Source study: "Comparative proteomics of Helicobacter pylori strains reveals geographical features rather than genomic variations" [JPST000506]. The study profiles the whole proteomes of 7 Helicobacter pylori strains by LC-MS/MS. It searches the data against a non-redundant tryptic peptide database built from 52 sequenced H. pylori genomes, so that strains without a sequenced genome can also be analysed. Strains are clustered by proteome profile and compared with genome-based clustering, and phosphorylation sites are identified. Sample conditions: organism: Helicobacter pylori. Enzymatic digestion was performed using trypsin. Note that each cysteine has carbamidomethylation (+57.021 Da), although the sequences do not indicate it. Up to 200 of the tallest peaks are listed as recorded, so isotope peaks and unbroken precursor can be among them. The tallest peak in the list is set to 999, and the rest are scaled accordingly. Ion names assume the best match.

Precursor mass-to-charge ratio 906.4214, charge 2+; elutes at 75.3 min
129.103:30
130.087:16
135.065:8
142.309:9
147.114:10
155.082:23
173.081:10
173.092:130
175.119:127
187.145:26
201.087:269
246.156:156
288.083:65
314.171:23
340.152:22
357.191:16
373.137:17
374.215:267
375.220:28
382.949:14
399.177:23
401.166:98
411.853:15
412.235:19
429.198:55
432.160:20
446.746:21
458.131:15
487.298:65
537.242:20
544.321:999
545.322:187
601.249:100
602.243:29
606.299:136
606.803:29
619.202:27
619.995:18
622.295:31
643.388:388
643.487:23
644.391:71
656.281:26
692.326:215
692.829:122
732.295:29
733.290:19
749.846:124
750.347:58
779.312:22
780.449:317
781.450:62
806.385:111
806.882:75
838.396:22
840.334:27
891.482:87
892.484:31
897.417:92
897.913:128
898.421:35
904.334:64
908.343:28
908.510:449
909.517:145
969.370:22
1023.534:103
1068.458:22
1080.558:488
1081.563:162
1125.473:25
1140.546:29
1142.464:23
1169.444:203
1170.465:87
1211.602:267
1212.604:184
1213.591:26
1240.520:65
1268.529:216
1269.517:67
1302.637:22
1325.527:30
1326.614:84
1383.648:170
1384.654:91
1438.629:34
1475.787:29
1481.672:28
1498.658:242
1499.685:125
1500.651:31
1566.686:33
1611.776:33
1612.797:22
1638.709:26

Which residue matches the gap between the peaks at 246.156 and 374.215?
Difference 128.059, in line with glutamine (Q) (residue mass 128.059).

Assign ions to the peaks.
175.119 y1
246.156 y2
374.215 y3
487.298 y4
544.321 y5
643.388 y6
780.449 y7
908.510 y8
1023.534 y9
1080.558 y10
1211.602 y11
606.299 y11²⁺
1326.614 y12
1383.648 y13
692.326 y13²⁺
1498.658 y14
749.846 y14²⁺
1611.776 y15
806.385 y15²⁺
201.087 b2
314.171 b3
429.198 b4
601.249 b6
732.295 b7
904.334 b9
1169.444 b11
1268.529 b12
1325.527 b13
1438.629 b14
1566.686 b15
357.191 y3-NH3
891.482 y8-NH3
173.092 a2
1240.520 a12
897.417 precursor-H2O²⁺
897.913 precursor-NH3²⁺
288.083 internal DGD
401.166 internal IDGD
375.220 y3 isotope
545.322 y5 isotope
606.803 y11²⁺ isotope
644.391 y6 isotope
692.829 y13²⁺ isotope
750.347 y14²⁺ isotope
781.450 y7 isotope
806.882 y15²⁺ isotope
892.484 y8-NH3 isotope
898.421 precursor-NH3²⁺ isotope
909.517 y8 isotope
1081.563 y10 isotope
1212.604 y11 isotope
1384.654 y13 isotope

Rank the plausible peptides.
1. AEIDGDMGDQHVGLQAR	0.99

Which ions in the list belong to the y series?
y1, y2, y3, y4, y5, y6, y7, y8, y9, y10, y11, y12, y13, y14 and y15.

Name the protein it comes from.
Protein RecA (recA, P42445, Helicobacter pylori), residues 154 to 170.